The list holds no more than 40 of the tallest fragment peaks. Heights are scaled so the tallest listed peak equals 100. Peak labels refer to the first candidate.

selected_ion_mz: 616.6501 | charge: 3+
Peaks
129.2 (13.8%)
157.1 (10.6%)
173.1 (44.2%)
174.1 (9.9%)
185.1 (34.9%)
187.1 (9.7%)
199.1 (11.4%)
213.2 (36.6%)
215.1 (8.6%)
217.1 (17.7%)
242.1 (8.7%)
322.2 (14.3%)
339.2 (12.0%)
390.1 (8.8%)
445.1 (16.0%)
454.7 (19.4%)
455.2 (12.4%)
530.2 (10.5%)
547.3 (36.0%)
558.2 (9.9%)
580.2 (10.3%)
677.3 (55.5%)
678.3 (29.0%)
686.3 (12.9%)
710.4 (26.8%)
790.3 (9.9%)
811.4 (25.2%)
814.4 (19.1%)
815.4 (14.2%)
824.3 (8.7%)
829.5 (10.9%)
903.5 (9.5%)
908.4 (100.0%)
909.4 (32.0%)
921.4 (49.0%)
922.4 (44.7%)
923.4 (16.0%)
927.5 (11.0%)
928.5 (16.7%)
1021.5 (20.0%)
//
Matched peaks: 322.2 y2 | 580.2 y4 | 677.3 y5 | 339.2 y5++ | 824.3 y6 | 921.4 y7 | 129.2 b2 | 242.1 b3 | 814.4 b8 | 927.5 b9 | 157.1 y1-H2O | 903.5 y7-H2O | 455.2 b9-H2O++ | 678.3 y5 iso1
Possible sequences:
1. GALKPM(+15.99)AEIPFPEEFR [very high]
Molecular formula: C85H130N20O24S
Theoretical neutral mass: 1846.9288 Da
Mass error: -0.2 ppm
Share of listed intensity explained: 30%
Cleavages seen: 8 of 15
Source protein: Glycogen debranching enzyme GlgX (Tery_5016, Q10UZ6)
Location: 56-71
Species: Trichodesmium erythraeum
Observed mass: 1846.928 Da
Residues whose order the peaks leave open: G1-A2, K4-E8, F15-R16

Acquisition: Sample origin: Trichodesmium erythraeum IMS101. The sample: strain: IMS101. The proteins had been digested by trypsin. MS used: Orbitrap Fusion. Fragment tolerance: 0.5 m/z.